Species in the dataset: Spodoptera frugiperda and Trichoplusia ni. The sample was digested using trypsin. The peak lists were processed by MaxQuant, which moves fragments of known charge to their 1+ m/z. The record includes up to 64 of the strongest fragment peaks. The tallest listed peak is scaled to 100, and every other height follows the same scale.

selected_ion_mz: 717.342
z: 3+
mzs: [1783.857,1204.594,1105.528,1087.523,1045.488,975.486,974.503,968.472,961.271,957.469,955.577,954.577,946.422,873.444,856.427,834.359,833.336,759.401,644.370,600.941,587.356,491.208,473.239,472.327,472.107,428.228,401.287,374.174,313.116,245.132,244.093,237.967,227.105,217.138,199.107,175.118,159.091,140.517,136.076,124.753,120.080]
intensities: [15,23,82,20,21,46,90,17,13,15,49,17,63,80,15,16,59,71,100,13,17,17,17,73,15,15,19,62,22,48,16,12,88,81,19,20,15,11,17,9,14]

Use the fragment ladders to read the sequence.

Precursor m/z 717.342 at 3+ works out to 2149.004 Da neutral mass.

y ions read from the C-terminal end; the starting point is water plus a proton (19.018):
y1 175.118: +156.100 = R
y3 401.287: +226.169 = a gap consistent with L/I + L/I
y4 472.327: +71.040 = A
y5 587.356: +115.029 = a gap consistent with D
y6 644.370: +57.014 = G
y7 759.401: +115.031 = D
y8 873.444: +114.043 = N
y9 974.503: +101.059 = T
y10 1105.528: +131.025 = M
y11 1204.594: +99.066 = V
Beyond the last y ion, up to the whole peptide (MH+): 945.42 = a gap, left open

b fragments, read from the N-terminus, starting with one proton (1.007):
b2 245.132: +244.125 = a mass that would fit F + P, or L/I + M
b4 491.208: +246.076 = a mass that would fit D + M
b(n) 833.336: +342.128 = a gap, left open
b(n) 946.422: +113.086 = L/I
b(n) 1045.488: +99.066 = V

Sequence with mass gaps: <gap 244.125><gap 246.076><gap 342.128>LVMTNDG<gap 115.029>A<gap 226.169>R. I and L are not distinguished.

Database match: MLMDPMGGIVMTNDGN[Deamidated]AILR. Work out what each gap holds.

The gap of 244.125 is ML, calculated 244.125.
The gap of 246.076 is MD, calculated 246.067.
The gap of 342.128 is PMGG, calculated 342.136.
The gap of 115.029 is N[Deamidated], calculated 115.027.
The gap of 226.169 is IL, calculated 226.168.
The whole peptide comes to 2149.004 Da, against 2149.004 measured.

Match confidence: very strong, 99%
Ion assignments: y1 +R 175.118; y3 +IL 401.287; y4 +A 472.327; y5 +N[Deamidated] 587.356; y6 +G 644.370; y7 +D 759.401; y8 +N 873.444; y9 +T 974.503; y10 +M 1105.528; y11 +V 1204.594; b2 +ML 245.132; b4 +MD 491.208; b8 833.336; b9 +I 946.422; b10 +V 1045.488; y8-NH3 856.427; y8-H2O^2 428.228; y9-NH3 957.469; y10-H2O 1087.523; a2 217.138; GN[Deamidated]A internal 244.093